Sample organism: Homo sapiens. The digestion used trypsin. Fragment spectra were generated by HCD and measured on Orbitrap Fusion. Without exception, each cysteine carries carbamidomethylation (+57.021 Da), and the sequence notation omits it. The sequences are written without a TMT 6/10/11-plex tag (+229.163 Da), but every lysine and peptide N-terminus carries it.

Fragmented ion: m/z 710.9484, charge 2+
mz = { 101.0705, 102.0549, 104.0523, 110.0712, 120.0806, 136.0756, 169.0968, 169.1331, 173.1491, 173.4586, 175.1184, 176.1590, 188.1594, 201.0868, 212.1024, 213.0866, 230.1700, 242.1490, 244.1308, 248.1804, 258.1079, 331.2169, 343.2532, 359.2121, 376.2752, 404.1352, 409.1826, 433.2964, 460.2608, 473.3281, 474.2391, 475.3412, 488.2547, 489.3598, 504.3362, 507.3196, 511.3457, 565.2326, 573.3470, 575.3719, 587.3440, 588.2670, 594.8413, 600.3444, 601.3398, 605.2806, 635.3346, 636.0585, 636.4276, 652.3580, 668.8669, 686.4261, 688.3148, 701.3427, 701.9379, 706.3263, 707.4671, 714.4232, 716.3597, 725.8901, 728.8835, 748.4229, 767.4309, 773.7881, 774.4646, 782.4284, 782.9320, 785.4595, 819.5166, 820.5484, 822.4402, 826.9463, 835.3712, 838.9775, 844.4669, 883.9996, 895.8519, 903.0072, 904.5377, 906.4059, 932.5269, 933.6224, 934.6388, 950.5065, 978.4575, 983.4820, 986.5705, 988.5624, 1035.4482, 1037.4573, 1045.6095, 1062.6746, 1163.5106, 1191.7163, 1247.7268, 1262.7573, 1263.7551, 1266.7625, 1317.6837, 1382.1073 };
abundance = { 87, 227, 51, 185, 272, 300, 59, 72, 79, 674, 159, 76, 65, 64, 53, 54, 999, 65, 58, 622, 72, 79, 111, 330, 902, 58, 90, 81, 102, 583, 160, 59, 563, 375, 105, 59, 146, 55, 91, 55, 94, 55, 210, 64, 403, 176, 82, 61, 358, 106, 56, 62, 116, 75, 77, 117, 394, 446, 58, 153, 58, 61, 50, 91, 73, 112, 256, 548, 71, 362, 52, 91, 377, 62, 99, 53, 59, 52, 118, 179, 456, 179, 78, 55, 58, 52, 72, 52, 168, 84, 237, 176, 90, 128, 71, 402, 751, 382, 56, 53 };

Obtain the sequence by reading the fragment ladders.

Given a precursor m/z of 710.9484 and a charge of 2+, the neutral mass equals 1419.882 Da.

Series: y; read from: C-terminus; start: water plus a proton (19.018):
y1 376.2752: +357.2574 = K(+229.16)
y2 489.3598: +113.0846 = L/I
y3 636.4276: +147.0678 = F
y4 707.4671: +71.0395 = A
y5 820.5484: +113.0813 = L/I
y7 1062.6746: +242.1262 = a gap that could be E + L/I
From the last y ion to the intact peptide (MH+): 358.21 = E with the terminal +229.16

b series, N-terminal residue first, counted from a proton (1.007):
b1 359.2121: +358.2048 = E with the terminal +229.16
b2 488.2547: +129.0426 = E
b3 601.3398: +113.0851 = L/I
b4 714.4232: +113.0834 = L/I
b5 785.4595: +71.0363 = A
b6 932.5269: +147.0674 = F
b7 1045.6095: +113.0826 = L/I
From the final b ion to the full peptide (MH+, water subtracted): 357.27 = K(+229.16)

The peptide comes out as EEILAFIK, calculated mass 1419.874 Da. The steps do not tell L from I, so the letters chosen there are not shown by the ladders.

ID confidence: 0.99
Fragment matches:
immonium E 102.05
immonium F 120.08
intact tag 230.17
a1 331.22
b1 359.21
y1 376.28
a2 460.26
b2 488.25
y2 489.36
a3 573.35
b3 601.34
y3 636.43
a4 686.43
parent-H2O(2+) 701.94
y4 707.47
b4 714.42
b5 785.46
y5 820.55
a6 904.54
b6 932.53
b7 1045.61
y7 1062.67